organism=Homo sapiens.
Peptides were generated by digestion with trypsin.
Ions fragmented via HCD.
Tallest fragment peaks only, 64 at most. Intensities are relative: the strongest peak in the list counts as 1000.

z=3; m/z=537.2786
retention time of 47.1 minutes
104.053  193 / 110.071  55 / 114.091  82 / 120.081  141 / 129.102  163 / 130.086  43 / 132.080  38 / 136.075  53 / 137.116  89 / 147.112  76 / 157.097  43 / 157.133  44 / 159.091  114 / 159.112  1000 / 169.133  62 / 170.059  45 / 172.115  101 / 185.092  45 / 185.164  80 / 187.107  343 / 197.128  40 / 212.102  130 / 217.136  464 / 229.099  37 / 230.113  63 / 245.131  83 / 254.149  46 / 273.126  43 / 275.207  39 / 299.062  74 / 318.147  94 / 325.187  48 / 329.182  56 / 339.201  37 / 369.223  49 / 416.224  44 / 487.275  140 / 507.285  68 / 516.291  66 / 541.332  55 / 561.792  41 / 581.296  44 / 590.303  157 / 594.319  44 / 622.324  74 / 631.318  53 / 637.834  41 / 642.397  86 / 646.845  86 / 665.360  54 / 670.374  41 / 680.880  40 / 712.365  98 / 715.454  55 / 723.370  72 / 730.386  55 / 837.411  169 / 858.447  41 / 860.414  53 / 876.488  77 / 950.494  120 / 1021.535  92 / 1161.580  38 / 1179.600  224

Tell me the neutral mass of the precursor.
First m/z − 1.00728, then × 3: 1608.814 Da.

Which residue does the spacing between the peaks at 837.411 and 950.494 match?
The step is 113.083; leucine or isoleucine (L/I) has residue mass 113.084 and matches it.

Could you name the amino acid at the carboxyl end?
Lysine, symbol K.

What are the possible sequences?
SVMIGTALNTSEMKK (prob. 99%)

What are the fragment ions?
147.112 y(1), 275.207 y(2), 622.324 y(5), 723.370 y(6), 837.411 y(7), 950.494 y(8), 1021.535 y(9), 561.792 y(10)^2, 1179.600 y(11), 590.303 y(11)^2, 646.845 y(12)^2, 712.365 y(13)^2, 187.107 b(2), 318.147 b(3), 129.102 y(1)-H2O, 130.086 y(1)-NH3, 1161.580 y(11)-H2O, 581.296 y(11)-H2O^2, 637.834 y(12)-H2O^2, 159.112 a(2), 212.102 int. GTA-H2O, 217.136 int. MI-CO, 230.113 int. GTA, 245.131 int. MI, 329.182 int. LNT, 104.053 Imm-M

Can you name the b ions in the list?
b2 and b3.

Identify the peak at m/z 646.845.
What appears at m/z 646.845 is y(12)^2, namely the last 12 residues (IGTALNTSEMKK), charge 2+.